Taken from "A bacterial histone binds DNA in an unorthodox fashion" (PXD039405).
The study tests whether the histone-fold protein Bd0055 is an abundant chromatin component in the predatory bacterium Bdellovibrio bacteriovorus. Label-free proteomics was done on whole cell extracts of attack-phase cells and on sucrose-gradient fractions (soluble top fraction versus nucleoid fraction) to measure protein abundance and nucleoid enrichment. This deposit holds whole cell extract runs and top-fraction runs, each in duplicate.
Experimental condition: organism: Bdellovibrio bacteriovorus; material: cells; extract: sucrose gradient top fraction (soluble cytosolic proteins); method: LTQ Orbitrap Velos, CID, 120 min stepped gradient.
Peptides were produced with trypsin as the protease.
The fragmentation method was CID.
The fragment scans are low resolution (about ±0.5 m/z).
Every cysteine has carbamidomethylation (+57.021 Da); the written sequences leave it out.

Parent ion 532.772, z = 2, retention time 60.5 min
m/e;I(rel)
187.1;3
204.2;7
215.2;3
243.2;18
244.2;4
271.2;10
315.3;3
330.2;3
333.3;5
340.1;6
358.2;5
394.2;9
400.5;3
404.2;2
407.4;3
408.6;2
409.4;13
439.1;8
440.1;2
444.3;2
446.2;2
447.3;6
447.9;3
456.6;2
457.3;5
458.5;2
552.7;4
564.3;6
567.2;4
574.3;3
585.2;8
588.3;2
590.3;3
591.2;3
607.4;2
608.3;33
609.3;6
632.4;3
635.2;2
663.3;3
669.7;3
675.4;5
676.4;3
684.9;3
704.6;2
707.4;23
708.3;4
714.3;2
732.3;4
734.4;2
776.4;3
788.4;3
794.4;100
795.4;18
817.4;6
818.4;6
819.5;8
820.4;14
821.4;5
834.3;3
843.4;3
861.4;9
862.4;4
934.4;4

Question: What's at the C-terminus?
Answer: K, that is, lysine.

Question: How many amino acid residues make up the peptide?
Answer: Residue count: 11.

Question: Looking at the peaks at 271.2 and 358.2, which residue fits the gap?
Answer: The gap amounts to 87.0; the matching residue is serine (S) at residue mass 87.0.

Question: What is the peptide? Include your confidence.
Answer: GGGVSVQFEGK
Conf.: near certain

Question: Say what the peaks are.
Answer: 187.1 (y2-NH3+), 204.2 (y2+), 243.2 (a4+), 271.2 (b4+), 330.2 (a5+), 333.3 (y3+), 340.1 (b5-H2O+), 358.2 (b5+), 439.1 (b6-H2O+), 440.1 (b6-H2O+ M+1), 457.3 (b6+), 567.2 (b7-H2O+), 585.2 (b7+), 590.3 (y5-H2O+), 608.3 (y5+), 609.3 (y5+ M+1), 707.4 (y6+), 708.3 (y6+ M+1), 714.3 (b8-H2O+), 732.3 (b8+), 776.4 (y7-H2O+), 794.4 (y7+), 795.4 (y7+ M+1), 843.4 (b9-H2O+), 861.4 (b9+), 862.4 (b9+ M+1)

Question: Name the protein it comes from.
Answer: Transcription elongation factor GreA/GreB C-terminal domain-containing protein (Bd3631, Q6MHB9, Bdellovibrio bacteriovorus), residues 108 to 118.

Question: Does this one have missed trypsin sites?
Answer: No, none.

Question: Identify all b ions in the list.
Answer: b4, b5, b6, b7, b8 and b9.